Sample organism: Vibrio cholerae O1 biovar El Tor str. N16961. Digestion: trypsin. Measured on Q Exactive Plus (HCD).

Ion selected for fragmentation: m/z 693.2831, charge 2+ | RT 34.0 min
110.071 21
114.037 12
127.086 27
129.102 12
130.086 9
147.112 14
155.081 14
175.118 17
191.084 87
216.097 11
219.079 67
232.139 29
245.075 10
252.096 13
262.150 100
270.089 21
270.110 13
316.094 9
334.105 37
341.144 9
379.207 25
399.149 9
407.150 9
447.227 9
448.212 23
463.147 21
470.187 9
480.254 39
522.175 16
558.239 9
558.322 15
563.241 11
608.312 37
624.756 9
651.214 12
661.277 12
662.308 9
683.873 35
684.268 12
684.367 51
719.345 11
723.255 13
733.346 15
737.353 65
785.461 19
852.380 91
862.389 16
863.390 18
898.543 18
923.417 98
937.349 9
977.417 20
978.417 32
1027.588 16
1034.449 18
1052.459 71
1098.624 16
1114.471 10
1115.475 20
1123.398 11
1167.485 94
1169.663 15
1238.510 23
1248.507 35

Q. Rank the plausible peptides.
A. M[+15.9949]ADEADEQTFGR
Certainty: 99%

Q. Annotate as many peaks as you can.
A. b2-CH4SO (155.08) | y1 (175.12) | a2 (191.08) | b2 (219.08) | y2 (232.14) | int. DE (245.08) | b3-CH4SO (270.11) | b3-H2O (316.09) | b3 (334.11) | y3 (379.21) | b4-CH4SO (399.15) | b4 (463.15) | b5-CH4SO (470.19) | y4 (480.25) | y5 (608.31) | y6-H2O (719.35) | y6 (737.35) | y7 (852.38) | y8 (923.42) | y9-H2O (1034.45) | y9 (1052.46) | y10 (1167.49)

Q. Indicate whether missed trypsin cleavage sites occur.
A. Zero.

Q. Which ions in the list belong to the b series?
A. b2, b3 and b4.

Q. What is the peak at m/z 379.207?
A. m/z 379.207 corresponds to y3, i.e. the last 3 residues (FGR), charge 1+.

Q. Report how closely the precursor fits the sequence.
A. The mass error is -3.5 ppm, as the calculated m/z is 693.2855.